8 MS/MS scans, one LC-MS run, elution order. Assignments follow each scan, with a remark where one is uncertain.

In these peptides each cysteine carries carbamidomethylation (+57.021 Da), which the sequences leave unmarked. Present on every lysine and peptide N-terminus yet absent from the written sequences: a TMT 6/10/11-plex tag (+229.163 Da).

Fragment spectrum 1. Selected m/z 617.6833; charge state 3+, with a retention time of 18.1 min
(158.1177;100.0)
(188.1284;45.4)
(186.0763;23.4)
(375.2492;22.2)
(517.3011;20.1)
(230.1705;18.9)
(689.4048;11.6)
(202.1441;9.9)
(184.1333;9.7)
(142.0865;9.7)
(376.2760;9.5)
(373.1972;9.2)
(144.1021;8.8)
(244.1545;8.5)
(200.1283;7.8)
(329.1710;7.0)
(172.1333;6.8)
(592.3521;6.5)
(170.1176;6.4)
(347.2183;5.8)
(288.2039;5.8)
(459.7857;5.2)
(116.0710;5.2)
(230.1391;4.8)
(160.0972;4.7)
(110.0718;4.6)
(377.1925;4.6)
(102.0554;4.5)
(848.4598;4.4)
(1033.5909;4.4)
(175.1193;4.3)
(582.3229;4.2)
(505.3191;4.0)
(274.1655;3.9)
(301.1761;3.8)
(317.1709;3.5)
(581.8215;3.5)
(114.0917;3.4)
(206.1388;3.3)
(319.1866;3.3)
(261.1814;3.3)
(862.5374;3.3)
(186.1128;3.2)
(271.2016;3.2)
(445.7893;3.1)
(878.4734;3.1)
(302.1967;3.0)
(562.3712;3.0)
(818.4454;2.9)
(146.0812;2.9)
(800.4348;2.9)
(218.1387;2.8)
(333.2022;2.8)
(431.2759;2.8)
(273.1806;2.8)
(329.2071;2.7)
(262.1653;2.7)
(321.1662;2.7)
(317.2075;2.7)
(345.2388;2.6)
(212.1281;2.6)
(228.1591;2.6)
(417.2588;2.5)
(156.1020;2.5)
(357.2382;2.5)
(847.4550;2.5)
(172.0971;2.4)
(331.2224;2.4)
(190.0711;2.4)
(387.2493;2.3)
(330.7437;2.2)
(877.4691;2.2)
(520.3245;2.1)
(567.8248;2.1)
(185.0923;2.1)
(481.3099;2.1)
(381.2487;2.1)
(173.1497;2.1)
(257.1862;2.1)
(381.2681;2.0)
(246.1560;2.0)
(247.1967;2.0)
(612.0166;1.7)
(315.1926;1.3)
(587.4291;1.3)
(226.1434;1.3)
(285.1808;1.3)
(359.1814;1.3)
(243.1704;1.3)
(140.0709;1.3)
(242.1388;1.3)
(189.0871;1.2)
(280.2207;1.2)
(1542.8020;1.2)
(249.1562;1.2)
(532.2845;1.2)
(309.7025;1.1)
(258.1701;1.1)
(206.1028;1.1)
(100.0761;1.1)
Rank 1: KTTEDEPSEK
Match confidence: 0.90
Modifications: only the fixed ones | Precursor error: +2.1 ppm | Backbone bonds with an ion: 7 of 9
Peak assignments: 517.3011 b5^2, 230.1705 cleaved tag, 689.4048 y4, 376.2760 y1, 244.1545 y2-H2O^2, 592.3521 y3, 459.7857 b4^2, 102.0554 imm. E, 1033.5909 b5, 582.3229 b6^2+i, 505.3191 y2, 581.8215 b6^2, 818.4454 y5, 800.4348 y5-H2O, 587.4291 b1

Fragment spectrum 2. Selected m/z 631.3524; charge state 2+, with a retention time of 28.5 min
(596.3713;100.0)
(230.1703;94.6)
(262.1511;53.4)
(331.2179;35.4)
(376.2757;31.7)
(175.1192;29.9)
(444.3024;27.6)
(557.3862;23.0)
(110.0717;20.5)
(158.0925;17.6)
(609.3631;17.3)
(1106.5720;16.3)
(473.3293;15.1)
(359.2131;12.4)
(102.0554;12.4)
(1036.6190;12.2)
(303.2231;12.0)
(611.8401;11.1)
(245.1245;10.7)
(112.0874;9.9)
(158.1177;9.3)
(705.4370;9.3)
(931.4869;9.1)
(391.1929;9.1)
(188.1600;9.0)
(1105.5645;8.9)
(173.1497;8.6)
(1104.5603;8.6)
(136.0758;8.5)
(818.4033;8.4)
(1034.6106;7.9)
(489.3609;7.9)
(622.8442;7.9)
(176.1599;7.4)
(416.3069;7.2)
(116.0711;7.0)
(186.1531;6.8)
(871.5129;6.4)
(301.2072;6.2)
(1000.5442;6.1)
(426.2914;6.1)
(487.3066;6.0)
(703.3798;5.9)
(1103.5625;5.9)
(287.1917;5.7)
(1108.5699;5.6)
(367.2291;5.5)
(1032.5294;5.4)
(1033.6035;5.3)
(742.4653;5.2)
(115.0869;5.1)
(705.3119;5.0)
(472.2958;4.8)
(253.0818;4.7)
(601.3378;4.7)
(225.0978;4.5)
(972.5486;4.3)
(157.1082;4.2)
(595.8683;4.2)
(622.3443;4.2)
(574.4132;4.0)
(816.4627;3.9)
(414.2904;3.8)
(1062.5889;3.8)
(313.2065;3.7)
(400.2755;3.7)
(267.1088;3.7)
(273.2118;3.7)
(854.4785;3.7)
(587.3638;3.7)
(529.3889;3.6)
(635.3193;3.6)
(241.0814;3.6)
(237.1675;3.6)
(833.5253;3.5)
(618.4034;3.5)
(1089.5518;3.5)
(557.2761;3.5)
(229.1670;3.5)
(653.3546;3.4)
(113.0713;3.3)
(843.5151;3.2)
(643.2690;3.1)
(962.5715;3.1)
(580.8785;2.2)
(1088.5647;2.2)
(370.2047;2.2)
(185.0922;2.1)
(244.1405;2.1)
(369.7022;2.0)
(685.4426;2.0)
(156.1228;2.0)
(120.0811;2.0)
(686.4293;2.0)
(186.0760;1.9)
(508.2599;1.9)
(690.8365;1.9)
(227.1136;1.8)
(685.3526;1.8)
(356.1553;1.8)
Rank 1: TLLEANESR
Match confidence: 0.35
Runners-up: TLLEAENSR (0.35); other (0.30)
Peak assignments for the first candidate: 230.1703 cleaved tag, 262.1511 y2, 331.2179 b1, 175.1192 y1, 444.3024 b2, 557.3862 b3, 158.0925 y1-NH3, 102.0554 imm. E, 303.2231 a1, 245.1245 y2-NH3, 112.0874 imm. R-NH3, 931.4869 y8, 391.1929 y3, 818.4033 y7, 622.8442 precursor-NH3^2, 416.3069 a2, 871.5129 b6, 1000.5442 b7, 426.2914 b2-H2O, 705.3119 y6, 157.1082 y1-H2O, 622.3443 precursor-H2O^2, 854.4785 b6-NH3, 529.3889 a3, 843.5151 a6, 244.1405 y2-H2O, 686.4293 b4

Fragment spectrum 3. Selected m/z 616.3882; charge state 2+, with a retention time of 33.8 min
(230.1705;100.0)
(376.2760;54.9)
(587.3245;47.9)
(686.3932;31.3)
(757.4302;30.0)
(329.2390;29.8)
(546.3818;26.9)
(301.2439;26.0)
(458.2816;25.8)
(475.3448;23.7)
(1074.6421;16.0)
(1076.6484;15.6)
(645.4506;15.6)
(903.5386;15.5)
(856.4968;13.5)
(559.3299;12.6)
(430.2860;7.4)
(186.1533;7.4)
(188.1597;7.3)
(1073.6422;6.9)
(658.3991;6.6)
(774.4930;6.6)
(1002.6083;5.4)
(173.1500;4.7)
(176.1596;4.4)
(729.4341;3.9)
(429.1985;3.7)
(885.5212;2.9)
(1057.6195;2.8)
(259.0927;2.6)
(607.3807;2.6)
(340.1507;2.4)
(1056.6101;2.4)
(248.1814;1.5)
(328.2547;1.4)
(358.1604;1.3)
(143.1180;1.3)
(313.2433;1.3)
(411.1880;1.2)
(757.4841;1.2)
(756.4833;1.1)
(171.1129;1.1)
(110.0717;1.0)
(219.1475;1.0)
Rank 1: VEEVAVK
Match confidence: 0.99
Modifications: only the fixed ones | Precursor error: +2.4 ppm | Backbone bonds with an ion: 6 of 6
Peak assignments: 230.1705 cleaved tag, 376.2760 y1, 587.3245 b3, 686.3932 b4, 757.4302 b5, 329.2390 b1, 546.3818 y3, 301.2439 a1, 458.2816 b2, 475.3448 y2, 645.4506 y4, 903.5386 y6, 856.4968 b6, 559.3299 a3, 430.2860 a2, 658.3991 a4, 774.4930 y5, 729.4341 a5, 429.1985 int. EEVA, 885.5212 y6-H2O, 259.0927 int. EE, 607.3807 precursor-H2O^2, 340.1507 int. EEV-H2O, 358.1604 int. EEV, 143.1180 int. VA-CO, 756.4833 y5-H2O, 171.1129 int. VA

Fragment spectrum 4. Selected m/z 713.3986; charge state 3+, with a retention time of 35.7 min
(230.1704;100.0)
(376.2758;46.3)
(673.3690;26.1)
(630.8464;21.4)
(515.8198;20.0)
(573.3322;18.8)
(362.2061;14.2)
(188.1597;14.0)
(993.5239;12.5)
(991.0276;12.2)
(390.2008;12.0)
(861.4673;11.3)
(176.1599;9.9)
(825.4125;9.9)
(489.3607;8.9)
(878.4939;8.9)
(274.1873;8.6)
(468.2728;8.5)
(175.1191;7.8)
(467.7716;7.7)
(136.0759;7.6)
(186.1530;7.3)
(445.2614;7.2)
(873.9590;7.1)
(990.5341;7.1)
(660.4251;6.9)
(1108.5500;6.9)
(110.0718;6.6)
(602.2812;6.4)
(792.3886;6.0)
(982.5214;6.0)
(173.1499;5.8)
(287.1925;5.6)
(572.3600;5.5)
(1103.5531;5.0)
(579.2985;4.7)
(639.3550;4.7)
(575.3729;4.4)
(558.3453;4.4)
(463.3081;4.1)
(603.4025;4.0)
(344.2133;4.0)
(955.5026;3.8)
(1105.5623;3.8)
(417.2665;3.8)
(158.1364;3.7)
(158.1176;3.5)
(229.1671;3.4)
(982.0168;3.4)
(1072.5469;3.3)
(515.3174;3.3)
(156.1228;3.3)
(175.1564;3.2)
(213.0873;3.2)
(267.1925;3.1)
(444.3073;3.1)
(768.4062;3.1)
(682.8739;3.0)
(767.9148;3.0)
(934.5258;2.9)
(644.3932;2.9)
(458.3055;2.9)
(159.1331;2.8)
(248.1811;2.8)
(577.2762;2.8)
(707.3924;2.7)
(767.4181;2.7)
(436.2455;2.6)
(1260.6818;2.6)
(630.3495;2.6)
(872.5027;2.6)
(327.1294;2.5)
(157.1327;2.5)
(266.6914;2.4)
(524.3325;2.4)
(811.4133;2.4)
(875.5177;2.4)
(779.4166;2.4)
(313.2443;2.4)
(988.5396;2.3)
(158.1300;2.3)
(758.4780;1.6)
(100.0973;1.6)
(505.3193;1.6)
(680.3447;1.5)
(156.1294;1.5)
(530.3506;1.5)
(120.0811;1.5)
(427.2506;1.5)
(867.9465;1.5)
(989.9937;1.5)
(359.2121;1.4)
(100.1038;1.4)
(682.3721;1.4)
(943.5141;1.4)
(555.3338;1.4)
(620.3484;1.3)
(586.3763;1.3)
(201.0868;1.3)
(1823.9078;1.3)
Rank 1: unknown

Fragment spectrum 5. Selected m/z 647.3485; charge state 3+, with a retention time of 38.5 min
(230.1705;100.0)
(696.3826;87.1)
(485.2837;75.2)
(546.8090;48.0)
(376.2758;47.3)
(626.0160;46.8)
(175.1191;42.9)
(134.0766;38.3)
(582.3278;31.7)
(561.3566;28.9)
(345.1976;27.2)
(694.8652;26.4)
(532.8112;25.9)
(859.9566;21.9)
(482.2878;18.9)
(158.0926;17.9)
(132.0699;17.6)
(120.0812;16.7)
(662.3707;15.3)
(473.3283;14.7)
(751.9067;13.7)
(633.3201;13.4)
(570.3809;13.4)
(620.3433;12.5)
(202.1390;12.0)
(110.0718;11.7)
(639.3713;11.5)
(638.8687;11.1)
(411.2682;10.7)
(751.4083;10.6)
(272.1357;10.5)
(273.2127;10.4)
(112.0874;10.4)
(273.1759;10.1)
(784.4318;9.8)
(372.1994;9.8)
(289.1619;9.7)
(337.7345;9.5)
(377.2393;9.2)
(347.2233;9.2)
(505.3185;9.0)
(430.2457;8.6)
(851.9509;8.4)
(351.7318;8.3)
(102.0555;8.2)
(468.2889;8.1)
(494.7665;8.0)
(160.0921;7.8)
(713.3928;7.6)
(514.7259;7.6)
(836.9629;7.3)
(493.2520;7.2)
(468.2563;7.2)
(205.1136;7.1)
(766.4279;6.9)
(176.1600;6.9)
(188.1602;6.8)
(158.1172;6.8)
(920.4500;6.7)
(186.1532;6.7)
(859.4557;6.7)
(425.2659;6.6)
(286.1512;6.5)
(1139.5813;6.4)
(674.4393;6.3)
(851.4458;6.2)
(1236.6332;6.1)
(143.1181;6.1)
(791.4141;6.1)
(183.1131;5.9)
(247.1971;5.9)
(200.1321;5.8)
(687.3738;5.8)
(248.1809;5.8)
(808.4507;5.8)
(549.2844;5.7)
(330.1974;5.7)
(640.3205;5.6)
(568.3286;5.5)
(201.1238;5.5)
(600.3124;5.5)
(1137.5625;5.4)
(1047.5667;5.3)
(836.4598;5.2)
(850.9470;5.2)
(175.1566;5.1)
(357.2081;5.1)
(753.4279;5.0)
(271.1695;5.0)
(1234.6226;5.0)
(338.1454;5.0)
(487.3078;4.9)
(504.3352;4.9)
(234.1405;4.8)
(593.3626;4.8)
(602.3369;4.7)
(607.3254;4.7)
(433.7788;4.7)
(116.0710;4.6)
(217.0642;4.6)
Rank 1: DKFNEALDIM[+15.9949]NR
Match confidence: 0.99
Modifications: oxidation on M10 | Precursor error: -0.1 ppm | Backbone bonds with an ion: 10 of 11
Peak assignments: 230.1705 cleaved tag, 696.3826 b8^2, 485.2837 y4-CH4SO, 546.8090 b5^2, 626.0160 precursor-CH4SO^3, 175.1191 y1, 582.3278 b6^2, 345.1976 b1, 482.2878 b4^2, 158.0926 y1-NH3, 120.0812 imm. F, 639.3713 b7^2+i, 638.8687 b7^2, 272.1357 y2-NH3, 112.0874 imm. R-NH3, 784.4318 y7-CH4SO, 372.1994 y3-CH4SO, 289.1619 y2, 351.7318 b2^2, 102.0555 imm. E, 713.3928 y6-CH4SO, 425.2659 b3^2, 687.3738 b8-H2O^2, 549.2844 y4, 600.3124 y5-CH4SO

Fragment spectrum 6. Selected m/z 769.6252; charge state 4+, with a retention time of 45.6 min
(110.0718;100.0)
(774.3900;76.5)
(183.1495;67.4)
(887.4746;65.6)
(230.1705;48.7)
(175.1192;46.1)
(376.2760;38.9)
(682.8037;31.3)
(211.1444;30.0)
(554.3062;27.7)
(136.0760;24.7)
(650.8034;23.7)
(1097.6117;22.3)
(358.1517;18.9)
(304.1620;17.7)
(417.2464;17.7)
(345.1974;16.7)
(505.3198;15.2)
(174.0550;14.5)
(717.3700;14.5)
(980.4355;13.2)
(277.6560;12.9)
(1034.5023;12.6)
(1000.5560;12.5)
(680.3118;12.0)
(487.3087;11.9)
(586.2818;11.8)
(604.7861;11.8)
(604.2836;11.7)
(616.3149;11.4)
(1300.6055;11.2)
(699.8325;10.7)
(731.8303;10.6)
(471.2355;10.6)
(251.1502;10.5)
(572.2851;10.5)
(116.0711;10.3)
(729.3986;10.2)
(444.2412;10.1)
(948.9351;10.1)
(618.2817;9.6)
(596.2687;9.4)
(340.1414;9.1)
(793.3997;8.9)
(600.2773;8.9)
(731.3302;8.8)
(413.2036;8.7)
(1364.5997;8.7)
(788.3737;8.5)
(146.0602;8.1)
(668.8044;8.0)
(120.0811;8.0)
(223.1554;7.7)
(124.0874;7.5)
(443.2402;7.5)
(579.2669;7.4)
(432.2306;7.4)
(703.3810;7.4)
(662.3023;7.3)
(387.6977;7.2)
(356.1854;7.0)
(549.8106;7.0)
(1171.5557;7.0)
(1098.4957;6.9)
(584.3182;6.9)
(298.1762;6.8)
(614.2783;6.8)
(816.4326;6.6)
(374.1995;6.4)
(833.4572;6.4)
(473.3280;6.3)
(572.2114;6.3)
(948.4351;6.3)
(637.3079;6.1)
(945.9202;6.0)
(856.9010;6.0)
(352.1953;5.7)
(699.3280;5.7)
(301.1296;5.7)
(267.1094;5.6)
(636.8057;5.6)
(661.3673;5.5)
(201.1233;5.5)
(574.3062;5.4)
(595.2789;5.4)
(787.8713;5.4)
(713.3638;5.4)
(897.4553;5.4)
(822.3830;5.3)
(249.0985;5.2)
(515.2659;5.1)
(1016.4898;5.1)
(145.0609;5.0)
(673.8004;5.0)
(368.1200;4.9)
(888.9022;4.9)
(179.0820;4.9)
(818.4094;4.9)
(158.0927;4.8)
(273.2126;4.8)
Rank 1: no confident match

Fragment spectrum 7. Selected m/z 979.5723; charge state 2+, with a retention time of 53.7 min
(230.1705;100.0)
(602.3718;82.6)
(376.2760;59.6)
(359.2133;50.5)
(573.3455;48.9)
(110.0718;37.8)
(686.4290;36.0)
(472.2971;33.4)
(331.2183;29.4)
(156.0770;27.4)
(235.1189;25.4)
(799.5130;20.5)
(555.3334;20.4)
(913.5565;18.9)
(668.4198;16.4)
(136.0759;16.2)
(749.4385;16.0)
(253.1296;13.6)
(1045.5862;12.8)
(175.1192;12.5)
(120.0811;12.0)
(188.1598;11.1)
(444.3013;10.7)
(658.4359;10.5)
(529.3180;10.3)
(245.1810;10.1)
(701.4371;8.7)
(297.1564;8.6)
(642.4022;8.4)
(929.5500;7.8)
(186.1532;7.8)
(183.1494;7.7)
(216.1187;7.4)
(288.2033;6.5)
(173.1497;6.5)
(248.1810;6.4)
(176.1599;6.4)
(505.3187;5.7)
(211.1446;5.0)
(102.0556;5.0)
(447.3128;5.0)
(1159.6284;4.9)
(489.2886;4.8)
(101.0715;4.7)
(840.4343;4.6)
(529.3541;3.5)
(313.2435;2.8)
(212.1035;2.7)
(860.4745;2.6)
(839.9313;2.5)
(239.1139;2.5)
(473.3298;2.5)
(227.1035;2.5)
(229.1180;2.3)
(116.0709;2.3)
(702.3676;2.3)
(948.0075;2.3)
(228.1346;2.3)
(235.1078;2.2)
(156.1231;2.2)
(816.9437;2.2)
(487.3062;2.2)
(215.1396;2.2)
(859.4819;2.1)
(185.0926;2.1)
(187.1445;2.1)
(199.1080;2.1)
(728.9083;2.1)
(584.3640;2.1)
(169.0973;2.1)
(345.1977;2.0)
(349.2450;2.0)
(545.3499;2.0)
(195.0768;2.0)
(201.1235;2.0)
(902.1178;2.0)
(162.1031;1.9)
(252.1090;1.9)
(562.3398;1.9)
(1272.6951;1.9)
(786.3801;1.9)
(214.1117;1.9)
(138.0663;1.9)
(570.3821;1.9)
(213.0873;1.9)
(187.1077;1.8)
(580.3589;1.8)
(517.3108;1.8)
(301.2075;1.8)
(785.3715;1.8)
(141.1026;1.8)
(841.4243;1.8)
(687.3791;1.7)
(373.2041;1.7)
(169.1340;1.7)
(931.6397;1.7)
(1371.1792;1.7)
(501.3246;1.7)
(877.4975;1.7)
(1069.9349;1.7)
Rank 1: EITIINPAQFPEK
Match confidence: 0.99
Modifications: only the fixed ones | Precursor error: +0.5 ppm | Backbone bonds with an ion: 11 of 12
Peak assignments: 230.1705 cleaved tag, 602.3718 y3, 376.2760 y1, 359.2133 b1, 573.3455 b3, 686.4290 b4, 472.2971 b2, 331.2183 a1, 799.5130 b5, 555.3334 b3-H2O, 913.5565 b6, 668.4198 b4-H2O, 749.4385 y4, 1045.5862 y7, 120.0811 imm. F, 444.3013 a2, 658.4359 a4, 297.1564 int. PAQ, 505.3187 y2, 102.0556 imm. E, 1159.6284 y8, 101.0715 imm. Q, 212.1035 int. NP, 860.4745 y5-NH3, 227.1035 int. PE, 228.1346 int. IN, 487.3062 y2-H2O, 215.1396 int. IT, 859.4819 y5-H2O, 187.1445 int. IT-CO, 199.1080 int. PE-CO, 584.3640 y3-H2O, 169.0973 int. PA, 545.3499 a3, 141.1026 int. PA-CO, 877.4975 y5

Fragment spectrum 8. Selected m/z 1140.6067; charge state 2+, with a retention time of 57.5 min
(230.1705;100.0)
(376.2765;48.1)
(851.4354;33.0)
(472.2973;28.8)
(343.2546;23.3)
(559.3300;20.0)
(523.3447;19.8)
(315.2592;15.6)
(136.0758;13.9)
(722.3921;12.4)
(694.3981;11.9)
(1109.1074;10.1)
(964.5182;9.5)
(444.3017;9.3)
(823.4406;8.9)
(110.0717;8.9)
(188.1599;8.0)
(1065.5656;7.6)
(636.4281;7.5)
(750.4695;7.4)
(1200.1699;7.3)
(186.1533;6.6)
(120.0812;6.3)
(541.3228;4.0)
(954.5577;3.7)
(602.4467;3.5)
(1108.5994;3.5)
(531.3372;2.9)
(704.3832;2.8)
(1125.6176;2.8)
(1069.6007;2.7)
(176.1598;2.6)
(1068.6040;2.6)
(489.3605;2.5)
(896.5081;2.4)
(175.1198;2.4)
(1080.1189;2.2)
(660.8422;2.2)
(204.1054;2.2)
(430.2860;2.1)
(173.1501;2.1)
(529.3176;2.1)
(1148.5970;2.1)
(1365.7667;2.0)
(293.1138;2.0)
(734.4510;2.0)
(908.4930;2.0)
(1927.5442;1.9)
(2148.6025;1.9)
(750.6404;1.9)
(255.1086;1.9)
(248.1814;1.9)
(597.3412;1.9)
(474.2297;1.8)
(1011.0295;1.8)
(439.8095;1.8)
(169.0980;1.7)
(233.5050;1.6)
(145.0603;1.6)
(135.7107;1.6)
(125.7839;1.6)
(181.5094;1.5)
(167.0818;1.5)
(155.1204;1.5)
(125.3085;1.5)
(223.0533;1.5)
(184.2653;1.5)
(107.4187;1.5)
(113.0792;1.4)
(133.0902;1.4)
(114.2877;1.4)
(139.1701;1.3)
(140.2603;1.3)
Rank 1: LESYEITM[+15.9949]NGFNLFK
Match confidence: 0.99
Modifications: oxidation on M8 | Precursor error: +3.3 ppm | Backbone bonds with an ion: 13 of 14
Peak assignments: 230.1705 cleaved tag, 376.2765 y1, 851.4354 b5, 472.2973 b2, 343.2546 b1, 559.3300 b3, 523.3447 y2, 315.2592 a1, 136.0758 imm. Y, 722.3921 b4, 694.3981 a4, 964.5182 b6, 444.3017 a2, 823.4406 a5, 1065.5656 b7, 636.4281 y3, 750.4695 y4, 120.0812 imm. F, 541.3228 b3-H2O, 954.5577 y6, 1108.5994 precursor-CH4SO^2, 531.3372 a3, 704.3832 b4-H2O, 1069.6007 y7+i, 1068.6040 y7, 1148.5970 b8-CH4SO, 1365.7667 y10-CH4SO, 293.1138 int. YE

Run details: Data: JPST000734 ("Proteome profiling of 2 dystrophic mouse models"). Source species: Mus musculus. The sample: strain: C57BL/6 background; material: tibialis anterior muscle; health: mixed: healthy and Duchenne muscular dystrophy models; time: 80 weeks of age; multiplexed genotypes: wild type, mdx, mdx52 (3 mice each); fraction: IEF fraction 48. Proteins were proteolysed with trypsin. The peptide ions were fragmented by HCD; the mass spectrometer was Q Exactive.